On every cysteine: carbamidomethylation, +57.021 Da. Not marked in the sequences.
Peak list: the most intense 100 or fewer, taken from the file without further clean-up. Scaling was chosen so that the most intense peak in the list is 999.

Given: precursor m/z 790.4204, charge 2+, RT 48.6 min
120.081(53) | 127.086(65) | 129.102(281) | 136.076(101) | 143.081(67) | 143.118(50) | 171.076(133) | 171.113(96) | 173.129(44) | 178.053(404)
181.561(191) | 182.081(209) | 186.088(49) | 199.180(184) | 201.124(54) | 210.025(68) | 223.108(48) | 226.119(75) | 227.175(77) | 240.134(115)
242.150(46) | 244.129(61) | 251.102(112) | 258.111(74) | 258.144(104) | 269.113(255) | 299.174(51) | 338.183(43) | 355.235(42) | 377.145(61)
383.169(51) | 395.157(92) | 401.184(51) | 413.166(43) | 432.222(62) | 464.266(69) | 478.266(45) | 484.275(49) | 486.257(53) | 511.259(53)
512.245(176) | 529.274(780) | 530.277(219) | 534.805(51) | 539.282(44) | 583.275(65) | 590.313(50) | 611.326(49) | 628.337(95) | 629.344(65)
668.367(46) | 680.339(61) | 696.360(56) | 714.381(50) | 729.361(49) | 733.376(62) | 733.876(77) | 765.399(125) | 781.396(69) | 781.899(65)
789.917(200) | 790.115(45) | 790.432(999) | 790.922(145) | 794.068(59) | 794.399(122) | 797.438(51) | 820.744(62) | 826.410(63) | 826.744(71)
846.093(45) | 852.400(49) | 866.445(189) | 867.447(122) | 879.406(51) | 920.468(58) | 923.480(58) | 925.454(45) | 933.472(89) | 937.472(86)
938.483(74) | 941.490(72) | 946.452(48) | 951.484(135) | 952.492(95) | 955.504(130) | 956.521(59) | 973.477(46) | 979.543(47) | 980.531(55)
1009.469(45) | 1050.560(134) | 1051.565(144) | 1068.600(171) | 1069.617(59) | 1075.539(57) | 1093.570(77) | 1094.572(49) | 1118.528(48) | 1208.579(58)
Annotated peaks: 182.08 y1 +Y; 269.11 y2 +S; 413.17 y4 +GS; 696.36 y7 +ALV; 733.88 y14++; 227.18 b2 +LI; 355.24 b3 +Q; 484.28 b4 +E; 797.44 b7 +KGQ; 955.50 b9 +SA; 478.27 b9++; 1068.60 b10 +L; 534.81 b10++; 251.10 y2-H2O; 395.16 y4-H2O; 1208.58 y12-NH3; 1051.57 b10-NH3; 199.18 a2; 226.12 int VGS-H2O; 244.13 int VGS; 136.08 imm. Y
Interpretation: LIQEKGQSALVGSSY
Confidence in the match: confident, 99%
Other contenders: -
Modified residues: none; Calculated monoisotopic mass: 1578.8253 Da; Precursor error: +0.6 ppm; Share of listed intensity explained: 20%; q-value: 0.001; Protein's organism: Homo sapiens

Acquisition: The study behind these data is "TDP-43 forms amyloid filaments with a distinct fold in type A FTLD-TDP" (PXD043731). Taxonomy: Homo sapiens. The protease here was chymotrypsin. Acquisition: HCD on Orbitrap Eclipse.